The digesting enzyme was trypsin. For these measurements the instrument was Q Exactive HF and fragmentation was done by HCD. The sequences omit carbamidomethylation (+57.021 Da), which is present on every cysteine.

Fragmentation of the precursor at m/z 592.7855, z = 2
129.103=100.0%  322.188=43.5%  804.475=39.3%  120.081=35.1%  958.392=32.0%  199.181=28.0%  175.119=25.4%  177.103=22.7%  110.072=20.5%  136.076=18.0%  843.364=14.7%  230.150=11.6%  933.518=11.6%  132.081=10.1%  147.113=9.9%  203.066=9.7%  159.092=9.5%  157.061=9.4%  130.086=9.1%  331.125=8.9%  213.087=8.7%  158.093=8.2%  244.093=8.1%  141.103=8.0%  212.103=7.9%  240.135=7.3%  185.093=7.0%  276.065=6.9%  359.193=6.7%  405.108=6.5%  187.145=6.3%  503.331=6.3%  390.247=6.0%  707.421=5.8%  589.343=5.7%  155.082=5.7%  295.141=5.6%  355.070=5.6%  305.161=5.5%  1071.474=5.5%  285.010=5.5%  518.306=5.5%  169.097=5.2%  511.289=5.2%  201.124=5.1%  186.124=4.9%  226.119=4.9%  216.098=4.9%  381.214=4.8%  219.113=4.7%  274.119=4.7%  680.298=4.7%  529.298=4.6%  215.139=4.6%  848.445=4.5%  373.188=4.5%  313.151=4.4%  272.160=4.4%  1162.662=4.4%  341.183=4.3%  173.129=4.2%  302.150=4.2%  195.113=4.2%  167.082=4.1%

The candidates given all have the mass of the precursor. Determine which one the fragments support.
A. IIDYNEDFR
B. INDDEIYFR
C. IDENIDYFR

A, sequence IIDYNEDFR. Matching b and y ions: 6 for A, 3 for B and 3 for C.

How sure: near certain
Explained peaks: 175.119 is y1, 322.188 is y2, 680.298 is y5, 843.364 is y6, 958.392 is y7, 1071.474 is y8, 158.093 is y1-NH3, 305.161 is y2-NH3, 199.181 is a2, 120.081 is Imm-F, 136.076 is Imm-Y
Probable second peptide in the scan: SDQLGITKEPGFISKR (3+, m/z 592.66): 203.066 is b2, 331.125 is b3, 390.247 is y3, 503.331 is y4, 707.421 is y6, 804.475 is y7, 933.518 is y8, 1162.662 is y10